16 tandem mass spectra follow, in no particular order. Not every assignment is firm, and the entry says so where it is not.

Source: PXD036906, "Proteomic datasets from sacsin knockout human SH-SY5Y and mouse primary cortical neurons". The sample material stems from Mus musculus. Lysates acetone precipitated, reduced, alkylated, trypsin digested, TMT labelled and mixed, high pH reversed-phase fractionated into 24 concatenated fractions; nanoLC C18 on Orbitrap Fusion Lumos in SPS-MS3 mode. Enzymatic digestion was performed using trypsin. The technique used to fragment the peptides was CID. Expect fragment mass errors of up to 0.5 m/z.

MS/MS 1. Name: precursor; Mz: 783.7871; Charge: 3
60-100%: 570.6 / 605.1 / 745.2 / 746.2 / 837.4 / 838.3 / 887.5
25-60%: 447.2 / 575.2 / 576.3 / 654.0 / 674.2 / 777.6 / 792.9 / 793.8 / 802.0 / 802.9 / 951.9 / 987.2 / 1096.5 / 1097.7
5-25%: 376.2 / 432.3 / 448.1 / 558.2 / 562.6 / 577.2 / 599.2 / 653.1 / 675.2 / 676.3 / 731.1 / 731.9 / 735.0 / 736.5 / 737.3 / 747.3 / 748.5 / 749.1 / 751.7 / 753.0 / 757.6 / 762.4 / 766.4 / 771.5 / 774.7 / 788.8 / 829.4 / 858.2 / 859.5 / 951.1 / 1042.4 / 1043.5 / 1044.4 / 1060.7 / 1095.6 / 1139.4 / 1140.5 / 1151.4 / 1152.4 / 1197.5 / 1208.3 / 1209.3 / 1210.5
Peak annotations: y1 376.2; y2 447.2; y3 575.2; y4 674.2; y6 858.2; y8 1042.4; y9 1139.4; y9++ 570.6; y10++ 599.2; b3++ 432.3; b5 1151.4; b5++ 576.3; b6 1208.3; b6++ 605.1; b7++ 653.1; b10++ 802.0; b11++ 837.4; b13++ 951.1; y3-NH3 558.2; b10-H2O++ 792.9; y5 or b9++ 745.2; y2 isotope 448.1
Putative peptide: [+229.1629]-K[+229.1629]FEC[+57.0215]QGPPSLAVQAK[+229.1629] at M+2
Certainty: 98%
Modifications: a TMT 6/10/11-plex tag on the N-terminus, a TMT 6/10/11-plex tag on K1, carbamidomethylation on C4 and a TMT 6/10/11-plex tag on K15; Molecular formula: C97[13C]12H178N23[15N]3O28S; Calculated mass: 2346.3338 Da; Protein: Slit homolog 1 protein (Slit1, Q80TR4); Taxon: Mus musculus

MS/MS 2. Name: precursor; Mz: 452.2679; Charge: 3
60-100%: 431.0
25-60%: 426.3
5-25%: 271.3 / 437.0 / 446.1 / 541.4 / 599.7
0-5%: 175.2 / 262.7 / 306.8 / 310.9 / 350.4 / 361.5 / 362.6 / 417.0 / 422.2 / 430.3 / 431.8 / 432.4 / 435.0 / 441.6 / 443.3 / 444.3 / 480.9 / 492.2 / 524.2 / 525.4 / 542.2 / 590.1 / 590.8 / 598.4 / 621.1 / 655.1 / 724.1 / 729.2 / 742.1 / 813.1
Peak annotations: y1 175.2; y4 541.4; y4++ 271.3; b2 492.2; b8++ 590.1; y3-H2O 426.3; y4-NH3 524.2; parent-H2O+++ 446.1; y4-NH3 isotope 525.4; y4 isotope 542.2
Putative peptide: [+229.1629]-YVYSAPLRR at M+1
Certainty: 90%
Modifications: a TMT 6/10/11-plex tag on the N-terminus; Molecular formula: C60[13C]4H101N16[15N]O15; Calculated mass: 1352.7768 Da; Protein: Neuron navigator 2 (Nav2, V9GXT3); Taxon: Mus musculus

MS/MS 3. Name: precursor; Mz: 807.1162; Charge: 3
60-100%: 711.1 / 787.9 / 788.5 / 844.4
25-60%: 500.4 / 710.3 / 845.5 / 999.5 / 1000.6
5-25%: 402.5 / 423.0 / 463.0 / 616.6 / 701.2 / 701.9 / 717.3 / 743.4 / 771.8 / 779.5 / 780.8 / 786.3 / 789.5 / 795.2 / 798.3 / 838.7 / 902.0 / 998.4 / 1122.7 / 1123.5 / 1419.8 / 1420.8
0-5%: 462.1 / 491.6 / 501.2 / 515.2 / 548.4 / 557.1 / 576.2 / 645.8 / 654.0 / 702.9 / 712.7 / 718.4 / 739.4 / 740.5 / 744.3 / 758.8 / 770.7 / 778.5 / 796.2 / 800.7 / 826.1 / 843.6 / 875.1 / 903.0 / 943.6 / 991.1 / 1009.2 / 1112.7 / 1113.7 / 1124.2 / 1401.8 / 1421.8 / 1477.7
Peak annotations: y4 515.2; y6 717.3; y9 999.5; y10 1112.7; y13 1420.8; y13++ 711.1; y14 1477.7; y14++ 739.4; y16++ 838.7; b7 743.4; b8 844.4; b10 998.4; b11++ 548.4; b14 1419.8; b14++ 710.3; b15++ 758.8; b18++ 902.0; b20++ 1009.2; b22++ 1122.7; b14-H2O 1401.8; b14-H2O++ 701.2; b16-H2O++ 778.5; b19-H2O++ 943.6; y9++ or a4 500.4; y15++ or b16++ 787.9; y6 isotope 718.4; b7 isotope 744.3; y13 isotope 1421.8
Putative peptide: [+229.1629]-AGGLSGATPGPPNLPGQTTIQVR at M+1
Certainty: 99%
Modifications: a TMT 6/10/11-plex tag on the N-terminus; Molecular formula: C102[13C]4H177N30[15N]O33; Calculated mass: 2417.3230 Da; Protein: RNA-binding protein MEX3D (Mex3d, Q3UE17); Taxon: Mus musculus

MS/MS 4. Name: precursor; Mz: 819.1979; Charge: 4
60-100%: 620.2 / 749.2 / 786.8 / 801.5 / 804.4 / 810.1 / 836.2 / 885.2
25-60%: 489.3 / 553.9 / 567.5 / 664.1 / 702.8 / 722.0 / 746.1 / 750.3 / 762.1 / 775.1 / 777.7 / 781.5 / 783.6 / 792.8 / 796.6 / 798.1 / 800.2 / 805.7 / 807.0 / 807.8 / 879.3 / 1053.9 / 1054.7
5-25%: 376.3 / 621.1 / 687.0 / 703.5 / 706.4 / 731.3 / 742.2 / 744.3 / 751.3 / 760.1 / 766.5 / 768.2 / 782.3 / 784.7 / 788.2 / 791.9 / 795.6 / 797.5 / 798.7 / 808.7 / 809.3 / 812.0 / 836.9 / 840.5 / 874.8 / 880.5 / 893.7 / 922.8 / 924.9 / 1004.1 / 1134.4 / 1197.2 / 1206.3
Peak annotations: y1 376.3; y3 620.2; y4 749.2; b9++ 722.0; b10++ 786.8; b12++ 879.3; b18++ 1206.3; b18-H2O++ 1197.2; y3 isotope 621.1; y4 isotope 750.3
Putative peptide: [+229.1629]-K[+229.1629]ISSLDQLVEGESYVC[+57.0215]GSIEPFK[+229.1629] at M+1
Certainty: 99%
Modifications: a TMT 6/10/11-plex tag on the N-terminus, a TMT 6/10/11-plex tag on K1, carbamidomethylation on C16 and a TMT 6/10/11-plex tag on K23; Molecular formula: C138[13C]12H241N30[15N]3O45S; Calculated mass: 3271.7619 Da; Protein: Serine/threonine-protein kinase DCLK1 (Dclk1, Q9JLM8); Taxon: Mus musculus

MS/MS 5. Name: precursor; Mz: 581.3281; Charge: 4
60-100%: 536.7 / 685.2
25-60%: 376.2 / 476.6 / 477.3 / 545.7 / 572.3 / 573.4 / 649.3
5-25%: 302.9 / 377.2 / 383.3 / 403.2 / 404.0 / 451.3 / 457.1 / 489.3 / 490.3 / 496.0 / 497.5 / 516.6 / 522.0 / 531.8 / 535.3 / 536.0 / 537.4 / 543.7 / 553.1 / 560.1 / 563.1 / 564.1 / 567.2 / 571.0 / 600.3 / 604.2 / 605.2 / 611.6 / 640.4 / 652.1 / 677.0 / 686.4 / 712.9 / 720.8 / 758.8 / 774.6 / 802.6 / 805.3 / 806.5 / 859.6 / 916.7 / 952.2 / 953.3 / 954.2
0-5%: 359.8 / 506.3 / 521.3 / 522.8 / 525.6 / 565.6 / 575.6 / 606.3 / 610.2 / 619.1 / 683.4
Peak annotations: y1 376.2; y2 489.3; y3 604.2; y7++ 521.3; y8++ 572.3; y10++ 685.2; b5 805.3; b6++ 476.6; b9++ 640.4; b12++ 802.6; b14++ 916.7; y1 isotope 377.2
Putative peptide: [+229.1629]-EVFEAFPETPINIDIK[+229.1629] at M+2
Certainty: 99%
Modifications: a TMT 6/10/11-plex tag on the N-terminus and a TMT 6/10/11-plex tag on K16; Molecular formula: C103[13C]8H172N20[15N]2O31; Calculated mass: 2319.2768 Da; Protein: Lysophospholipase D GDPD1 (Gdpd1, Q9CRY7); Taxon: Mus musculus

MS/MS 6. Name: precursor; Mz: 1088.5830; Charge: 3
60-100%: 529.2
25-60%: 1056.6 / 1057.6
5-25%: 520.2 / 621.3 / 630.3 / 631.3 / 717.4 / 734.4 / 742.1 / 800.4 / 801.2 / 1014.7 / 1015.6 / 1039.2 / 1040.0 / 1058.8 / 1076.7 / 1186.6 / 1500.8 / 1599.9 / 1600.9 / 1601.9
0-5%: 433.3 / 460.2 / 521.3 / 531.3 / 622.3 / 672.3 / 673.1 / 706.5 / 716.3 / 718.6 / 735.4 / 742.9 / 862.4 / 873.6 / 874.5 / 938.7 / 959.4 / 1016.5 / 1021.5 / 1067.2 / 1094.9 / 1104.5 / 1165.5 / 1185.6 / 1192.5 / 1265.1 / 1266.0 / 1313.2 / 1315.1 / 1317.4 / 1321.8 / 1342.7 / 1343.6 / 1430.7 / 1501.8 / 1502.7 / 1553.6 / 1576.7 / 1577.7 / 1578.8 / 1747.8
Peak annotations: y2 433.3; y3 520.2; y4 621.3; y5 734.4; y9 1056.6; y9++ 529.2; y10 1185.6; b2 460.2; b3 531.3; b4 630.3; b5 717.4; b8 1014.7; b11 1342.7; b13 1500.8; b14 1599.9; b14++ 800.4; b16++ 938.7; b18++ 1039.2; y3 isotope 521.3; y4 isotope 622.3; b4 isotope 631.3; b5 isotope 718.6; y5 isotope 735.4; b8 isotope 1015.6; b11 isotope 1343.6; b13 isotope 1501.8
Putative peptide: [+229.1629]-TEAVSPTVSQLSAVFENSEPPGALTSGK[+229.1629] at M+2
Certainty: 80%
Lower-ranked matches: [+229.1629]-TEAVSPTVSQ[+0.9840]LSAVFENSEPPGALTSGK[+229.1629] at M+1 [15%]
Either deamidation, or the instrument picked a heavier isotope.
Protein: Neurabin-1 (Ppp1r9a, H3BJD6); Taxon: Mus musculus

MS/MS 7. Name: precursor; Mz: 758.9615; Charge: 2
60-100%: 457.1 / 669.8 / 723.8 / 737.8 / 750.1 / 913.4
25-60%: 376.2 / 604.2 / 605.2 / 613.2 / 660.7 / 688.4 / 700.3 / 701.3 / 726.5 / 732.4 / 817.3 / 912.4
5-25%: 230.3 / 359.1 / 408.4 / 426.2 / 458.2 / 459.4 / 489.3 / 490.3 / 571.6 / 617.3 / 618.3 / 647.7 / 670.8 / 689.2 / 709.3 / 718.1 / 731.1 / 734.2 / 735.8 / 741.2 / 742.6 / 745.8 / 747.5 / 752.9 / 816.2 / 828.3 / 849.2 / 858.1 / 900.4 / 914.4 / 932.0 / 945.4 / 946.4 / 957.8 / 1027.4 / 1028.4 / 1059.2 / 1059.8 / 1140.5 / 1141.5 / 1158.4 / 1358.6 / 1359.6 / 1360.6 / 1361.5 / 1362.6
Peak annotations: y1 376.2; y2 489.3; y3 617.3; y4 688.4; y6 945.4; b1 359.1; b4 700.3; b5 828.3; b7 1027.4; b8 1140.5
Putative peptide: [+229.1629]-EVLEQAQIK[+229.1629] at M+1
Certainty: 95%
Modifications: a TMT 6/10/11-plex tag on the N-terminus and a TMT 6/10/11-plex tag on K9; Molecular formula: C62[13C]8H120N14[15N]2O20; Calculated mass: 1514.9074 Da; Protein: Solute carrier family 38 member 10 (Slc38a10, Q5I012); Taxon: Mus musculus

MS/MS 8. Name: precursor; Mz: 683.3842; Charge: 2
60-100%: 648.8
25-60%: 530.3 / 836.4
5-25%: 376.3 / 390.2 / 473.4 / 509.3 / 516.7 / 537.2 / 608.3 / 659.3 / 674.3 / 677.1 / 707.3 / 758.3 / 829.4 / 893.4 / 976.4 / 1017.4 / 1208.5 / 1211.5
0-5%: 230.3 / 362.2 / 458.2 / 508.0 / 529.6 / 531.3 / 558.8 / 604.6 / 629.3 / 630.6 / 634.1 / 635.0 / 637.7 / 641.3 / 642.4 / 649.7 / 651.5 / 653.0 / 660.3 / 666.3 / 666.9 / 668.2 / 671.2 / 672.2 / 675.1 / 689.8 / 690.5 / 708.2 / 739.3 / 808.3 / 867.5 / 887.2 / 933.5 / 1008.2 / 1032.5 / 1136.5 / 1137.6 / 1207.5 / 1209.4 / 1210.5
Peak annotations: y1 376.3; y2 473.4; y3 530.3; y4 659.3; y5 758.3; y6 829.4; y7 976.4; b1 390.2; b2 537.2; b3 608.3; b4 707.3; b5 836.4; b6 893.4; y4-H2O 641.3; a1 362.2; a2 509.3; a5 808.3; parent-H2O++ 674.3; y3 isotope 531.3; y4-H2O isotope 642.4; y4 isotope 660.3; b4 isotope 708.2
Putative peptide: [+229.1629]-C[+57.0215]FAVEGPK[+229.1629]
Certainty: 99%
Modifications: a TMT 6/10/11-plex tag on the N-terminus, carbamidomethylation on C1 and a TMT 6/10/11-plex tag on K8; Molecular formula: C56[13C]8H102N12[15N]2O16S; Calculated mass: 1364.7528 Da; Protein: Albumin (ALB, P02769); Taxon: Bos taurus

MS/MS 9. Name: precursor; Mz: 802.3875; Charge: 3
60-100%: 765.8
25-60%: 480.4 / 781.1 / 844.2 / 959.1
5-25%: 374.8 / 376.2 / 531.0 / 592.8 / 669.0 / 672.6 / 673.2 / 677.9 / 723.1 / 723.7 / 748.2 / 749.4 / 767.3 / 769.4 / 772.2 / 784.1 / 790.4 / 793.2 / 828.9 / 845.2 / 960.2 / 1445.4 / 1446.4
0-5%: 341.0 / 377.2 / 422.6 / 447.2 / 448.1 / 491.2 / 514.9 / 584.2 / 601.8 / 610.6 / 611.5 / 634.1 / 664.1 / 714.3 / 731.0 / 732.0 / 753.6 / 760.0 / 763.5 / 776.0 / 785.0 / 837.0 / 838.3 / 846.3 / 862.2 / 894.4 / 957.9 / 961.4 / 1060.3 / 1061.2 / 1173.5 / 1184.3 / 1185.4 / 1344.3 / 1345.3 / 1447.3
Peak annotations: y1 376.2; y2 491.2; y4 748.2; y4++ 374.8; y5 862.2; y6 959.1; y6++ 480.4; y7 1060.3; y7++ 531.0; y8++ 610.6; y11++ 781.1; y13++ 894.4; b5 844.2; b8 1184.3; b8++ 592.8; b9 1344.3; b9++ 672.6; b10 1445.4; y3-NH3 634.1; y1 isotope 377.2; b5 isotope 845.2; y6 isotope 960.2; y7 isotope 1061.2; b9 isotope 1345.3; b10 isotope 1446.4
Putative peptide: [+229.1629]-C[+57.0215]VQNLPDQC[+57.0215]TPNPC[+57.0215]DK[+229.1629] at M+1
Certainty: 99%
Modifications: a TMT 6/10/11-plex tag on the N-terminus, carbamidomethylation on C1, carbamidomethylation on C9, carbamidomethylation on C14 and a TMT 6/10/11-plex tag on K16; Molecular formula: C93[13C]8H164N26[15N]2O33S3; Calculated mass: 2403.1387 Da; Protein: Growth arrest-specific protein 6 (Gas6, Q61592); Taxon: Mus musculus

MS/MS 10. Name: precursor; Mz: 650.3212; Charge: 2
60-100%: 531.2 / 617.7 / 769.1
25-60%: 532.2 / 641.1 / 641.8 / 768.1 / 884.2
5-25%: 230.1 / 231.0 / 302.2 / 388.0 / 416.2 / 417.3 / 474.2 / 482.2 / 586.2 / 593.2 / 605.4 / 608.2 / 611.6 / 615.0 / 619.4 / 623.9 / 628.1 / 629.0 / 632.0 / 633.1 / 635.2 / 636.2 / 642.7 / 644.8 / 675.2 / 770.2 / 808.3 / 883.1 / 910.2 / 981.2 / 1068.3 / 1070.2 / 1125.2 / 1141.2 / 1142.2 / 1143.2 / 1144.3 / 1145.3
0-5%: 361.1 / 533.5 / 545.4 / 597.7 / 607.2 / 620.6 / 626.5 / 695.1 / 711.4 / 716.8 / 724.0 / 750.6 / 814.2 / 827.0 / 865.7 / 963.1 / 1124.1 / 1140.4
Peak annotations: y6 605.4; y7 768.1; b1 416.2; b2 531.2; b4 808.3; y3-NH3 302.2; y5-NH3 474.2; parent-H2O++ 641.1; parent-NH3++ 641.8
Putative peptide: [+229.1629]-WDYNTASGR at M+1
Certainty: 98%
Modifications: a TMT 6/10/11-plex tag on the N-terminus; Molecular formula: C54[13C]4H84N15[15N]O18; Calculated mass: 1297.6254 Da; Protein: LOC72520 protein (LOC72520, Q811J2); Taxon: Mus musculus

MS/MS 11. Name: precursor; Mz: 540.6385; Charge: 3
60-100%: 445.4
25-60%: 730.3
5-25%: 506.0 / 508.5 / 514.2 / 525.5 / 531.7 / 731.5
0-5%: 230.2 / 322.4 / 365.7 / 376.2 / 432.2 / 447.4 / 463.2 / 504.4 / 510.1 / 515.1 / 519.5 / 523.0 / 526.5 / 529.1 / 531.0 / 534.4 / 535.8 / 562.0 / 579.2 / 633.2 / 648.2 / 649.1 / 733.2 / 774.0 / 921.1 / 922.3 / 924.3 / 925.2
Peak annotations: y1 376.2; y2 463.2; y5 730.3; b2 514.2; b5++ 445.4; parent-H2O+++ 534.4; b2 isotope 515.1; y5 isotope 731.5
Putative peptide: [+229.1629]-RQEMDPGLSK[+229.1629] at M+1
Certainty: 99%
Modifications: a TMT 6/10/11-plex tag on the N-terminus and a TMT 6/10/11-plex tag on K10; Molecular formula: C63[13C]8H121N17[15N]2O21S; Calculated mass: 1617.8914 Da; Protein: Sorbin and SH3 domain-containing protein 2 (Sorbs2, Q3UTJ2); Taxon: Mus musculus

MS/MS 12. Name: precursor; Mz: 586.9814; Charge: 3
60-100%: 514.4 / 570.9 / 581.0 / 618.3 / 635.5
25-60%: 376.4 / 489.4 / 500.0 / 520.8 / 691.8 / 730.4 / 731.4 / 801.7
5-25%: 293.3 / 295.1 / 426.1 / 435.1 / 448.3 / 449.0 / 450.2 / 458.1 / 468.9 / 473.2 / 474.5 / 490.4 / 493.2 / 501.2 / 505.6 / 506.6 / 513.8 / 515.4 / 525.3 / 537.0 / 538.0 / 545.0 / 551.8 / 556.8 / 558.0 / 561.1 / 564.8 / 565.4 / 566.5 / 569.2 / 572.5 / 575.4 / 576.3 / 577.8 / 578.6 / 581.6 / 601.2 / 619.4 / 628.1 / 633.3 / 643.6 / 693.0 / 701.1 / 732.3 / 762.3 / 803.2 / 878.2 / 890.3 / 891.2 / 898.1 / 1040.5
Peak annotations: y1 376.4; y2 489.4; y3 618.3; y4 731.4; y5++ 435.1; y9++ 643.6; b2 473.2; b4 601.2; b5 730.4; b6 890.3; b7++ 514.4; b8++ 570.9; b9++ 635.5; b10++ 691.8; parent-H2O+++ 581.0; y2 isotope 490.4; y3 isotope 619.4; y4 isotope 732.3
Putative peptide: [+229.1629]-NEGAEC[+57.0215]HLELK[+229.1629] at M+1
Certainty: 99%
Modifications: a TMT 6/10/11-plex tag on the N-terminus, carbamidomethylation on C6 and a TMT 6/10/11-plex tag on K11; Molecular formula: C69[13C]8H126N18[15N]2O24S; Calculated mass: 1756.9184 Da; Protein: PHD finger protein 3 (Phf3, B2RQG2); Taxon: Mus musculus

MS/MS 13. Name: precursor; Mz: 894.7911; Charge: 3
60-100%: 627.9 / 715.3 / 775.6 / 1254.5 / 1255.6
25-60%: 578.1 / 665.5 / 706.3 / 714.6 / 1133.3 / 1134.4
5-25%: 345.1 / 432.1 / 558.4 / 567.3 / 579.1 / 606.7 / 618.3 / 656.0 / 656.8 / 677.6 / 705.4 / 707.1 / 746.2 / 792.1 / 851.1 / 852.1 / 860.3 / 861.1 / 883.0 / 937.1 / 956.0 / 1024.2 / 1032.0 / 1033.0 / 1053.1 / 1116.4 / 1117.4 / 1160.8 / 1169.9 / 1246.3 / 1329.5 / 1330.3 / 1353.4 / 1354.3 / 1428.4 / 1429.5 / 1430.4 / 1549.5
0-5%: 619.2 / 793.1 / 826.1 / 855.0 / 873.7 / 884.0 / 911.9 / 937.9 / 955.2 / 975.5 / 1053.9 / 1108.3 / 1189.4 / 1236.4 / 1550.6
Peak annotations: y3 345.1; y4 432.1; y6 618.3; y7 705.4; y8 792.1; y9 955.2; y12++ 627.9; y13++ 677.6; y15++ 775.6; y16++ 826.1; y18++ 911.9; y21++ 1053.1; b3 578.1; b5 746.2; b6 860.3; b7 975.5; b9 1133.3; b9++ 567.3; b11 1329.5; b11++ 665.5; b12 1428.4; b12++ 715.3; b21++ 1169.9; b9-NH3 1116.4; b16-H2O++ 937.1; b18-H2O++ 1024.2; b20-H2O++ or b20-NH3++ 1117.4; y12 or b23++ 1254.5; b3 isotope 579.1; y6 isotope 619.2; y8 isotope 793.1; b12 isotope 1429.5
Putative peptide: [+229.1629]-QGYPANN[+0.9840]GTPVVPTTYSSSVSGIR
Certainty: 90%
Lower-ranked matches: [+229.1629]-QGYPAN[+0.9840]NGTPVVPTTYSSSVSGIR [5%]
The site of the modification is ambiguous.
Modifications: a TMT 6/10/11-plex tag on the N-terminus and deamidation on N7; Molecular formula: C114[13C]4H185N30[15N]O40; Calculated mass: 2681.3500 Da

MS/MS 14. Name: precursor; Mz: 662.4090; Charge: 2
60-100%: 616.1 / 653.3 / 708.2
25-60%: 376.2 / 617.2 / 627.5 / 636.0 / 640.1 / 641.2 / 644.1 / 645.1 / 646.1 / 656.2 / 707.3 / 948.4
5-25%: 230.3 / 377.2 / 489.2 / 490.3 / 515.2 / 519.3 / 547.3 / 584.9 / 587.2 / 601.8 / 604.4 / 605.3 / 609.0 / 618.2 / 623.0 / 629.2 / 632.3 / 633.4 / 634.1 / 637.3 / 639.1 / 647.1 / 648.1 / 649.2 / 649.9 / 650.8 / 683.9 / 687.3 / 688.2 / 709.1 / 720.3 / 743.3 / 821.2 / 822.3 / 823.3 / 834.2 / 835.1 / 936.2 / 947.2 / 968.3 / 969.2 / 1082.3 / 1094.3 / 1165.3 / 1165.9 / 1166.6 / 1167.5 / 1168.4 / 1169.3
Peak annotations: y1 376.2; y2 489.2; y3 636.0; y4 707.3; y5 822.3; y7++ 519.3; b4 616.1; b5 687.3; b6 834.2; b7 947.2; y1 isotope 377.2
Putative peptide: [+229.1629]-GTLDAFLK[+229.1629] at M+1
Certainty: 98%
Modifications: a TMT 6/10/11-plex tag on the N-terminus and a TMT 6/10/11-plex tag on K8; Molecular formula: C56[13C]8H105N11[15N]2O16; Calculated mass: 1321.8011 Da; Protein: Mitochondrial glutathione transporter SLC25A40 (Slc25a40, Q8BGP6); Taxon: Mus musculus

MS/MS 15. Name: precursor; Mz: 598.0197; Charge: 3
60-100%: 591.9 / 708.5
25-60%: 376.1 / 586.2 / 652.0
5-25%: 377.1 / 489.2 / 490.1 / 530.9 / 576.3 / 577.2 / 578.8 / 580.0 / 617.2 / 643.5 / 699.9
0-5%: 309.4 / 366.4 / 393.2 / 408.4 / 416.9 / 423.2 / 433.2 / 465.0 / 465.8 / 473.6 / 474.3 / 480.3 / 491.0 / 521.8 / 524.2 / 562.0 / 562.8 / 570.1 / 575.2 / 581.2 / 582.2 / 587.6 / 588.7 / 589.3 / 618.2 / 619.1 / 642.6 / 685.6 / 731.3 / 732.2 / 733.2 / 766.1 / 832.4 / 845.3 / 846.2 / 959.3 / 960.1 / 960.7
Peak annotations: y1 376.1; y2 489.2; y3 617.2; y4 731.3; y5 832.4; y6++ 473.6; y10++ 699.9; b4 732.2; b5 845.3; b5++ 423.2; b6 959.3; b6++ 480.3; b7++ 530.9; b8++ 587.6; b9++ 652.0; b10++ 708.5; parent-H2O+++ 591.9; y1 isotope 377.1; y3 isotope 618.2; b4 isotope 733.2; b6 isotope 960.1
Putative peptide: [+229.1629]-YPELLNTNQLK[+229.1629] at M+1
Certainty: 99%
Modifications: a TMT 6/10/11-plex tag on the N-terminus and a TMT 6/10/11-plex tag on K11; Molecular formula: C76[13C]8H137N17[15N]2O23; Calculated mass: 1790.0344 Da; Protein: Secretogranin-2 (Scg2, Q03517); Taxon: Mus musculus

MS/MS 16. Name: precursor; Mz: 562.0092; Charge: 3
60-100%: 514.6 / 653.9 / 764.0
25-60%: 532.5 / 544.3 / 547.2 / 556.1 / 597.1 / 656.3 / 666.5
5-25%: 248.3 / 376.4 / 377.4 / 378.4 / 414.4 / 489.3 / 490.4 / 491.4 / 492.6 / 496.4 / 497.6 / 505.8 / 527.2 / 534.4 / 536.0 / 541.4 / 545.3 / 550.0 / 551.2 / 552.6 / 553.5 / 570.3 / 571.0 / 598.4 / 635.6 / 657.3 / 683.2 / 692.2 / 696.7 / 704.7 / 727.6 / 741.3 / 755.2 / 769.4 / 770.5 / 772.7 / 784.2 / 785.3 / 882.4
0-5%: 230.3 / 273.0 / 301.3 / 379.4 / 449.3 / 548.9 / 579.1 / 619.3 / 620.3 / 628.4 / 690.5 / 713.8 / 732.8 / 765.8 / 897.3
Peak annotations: y5 544.3; y9++ 514.6; y12++ 692.2; b4 656.3; b5 769.4; b6 882.4; b11++ 704.7; b12++ 755.2; b3 or y5-NH3 527.2; y5 isotope 545.3; b4 isotope 657.3; b5 isotope 770.5
Putative peptide: [+229.1629]-ALLELLTRPGNTR at M+1
Certainty: 99%
Modifications: a TMT 6/10/11-plex tag on the N-terminus; Molecular formula: C71[13C]4H132N21[15N]O21; Calculated mass: 1682.0042 Da; Protein: ArfGAP with dual PH domains 1 (Adap1, E9PY16); Taxon: Mus musculus